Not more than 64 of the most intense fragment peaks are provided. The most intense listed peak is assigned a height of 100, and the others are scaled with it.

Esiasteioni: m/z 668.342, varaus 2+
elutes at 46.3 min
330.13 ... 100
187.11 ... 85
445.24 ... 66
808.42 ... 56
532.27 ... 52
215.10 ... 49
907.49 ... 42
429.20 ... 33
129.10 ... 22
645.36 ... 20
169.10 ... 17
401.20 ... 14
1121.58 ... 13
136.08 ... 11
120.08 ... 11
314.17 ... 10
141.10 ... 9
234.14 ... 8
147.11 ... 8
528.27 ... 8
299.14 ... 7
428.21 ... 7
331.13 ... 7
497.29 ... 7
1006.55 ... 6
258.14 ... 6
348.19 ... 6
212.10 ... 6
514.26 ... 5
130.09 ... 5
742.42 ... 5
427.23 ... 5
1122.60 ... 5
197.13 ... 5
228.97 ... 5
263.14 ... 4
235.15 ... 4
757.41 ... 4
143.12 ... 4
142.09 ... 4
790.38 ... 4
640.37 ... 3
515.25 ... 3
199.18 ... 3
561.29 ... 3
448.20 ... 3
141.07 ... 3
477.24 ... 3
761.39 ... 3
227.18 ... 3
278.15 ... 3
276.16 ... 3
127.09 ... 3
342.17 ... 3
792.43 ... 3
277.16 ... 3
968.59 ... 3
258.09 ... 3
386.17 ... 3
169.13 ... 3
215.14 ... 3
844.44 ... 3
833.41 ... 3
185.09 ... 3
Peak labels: 129.10 y1-18; 130.09 y1-17; 136.08 Y immonium; 147.11 y1; 185.09 internal SP; 187.11 a2; 212.10 internal PN; 215.10 b2; 234.14 y2; 235.15 internal VY-28; 263.14 internal VY; 277.16 internal YI; 299.14 internal SPN; 314.17 internal VDV; 330.13 b3; 348.19 y3; 386.17 internal SPNS; 401.20 a4; 427.23 y4-18; 428.21 y4-17; 429.20 b4; 445.24 y4; 477.24 internal DVVY; 514.26 y5-18; 528.27 b5; 532.27 y5; 645.36 y6; 808.42 y7; 907.49 y8; 1121.58 y10
Peptide candidates:
* N[+0.9840]VDVVYISPNSK [near certain, 99%]
Bond coverage: 10 of 11
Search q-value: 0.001

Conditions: Digestion of the proteins employed trypsin. Acquisition: HCD on Orbitrap Exploris 480.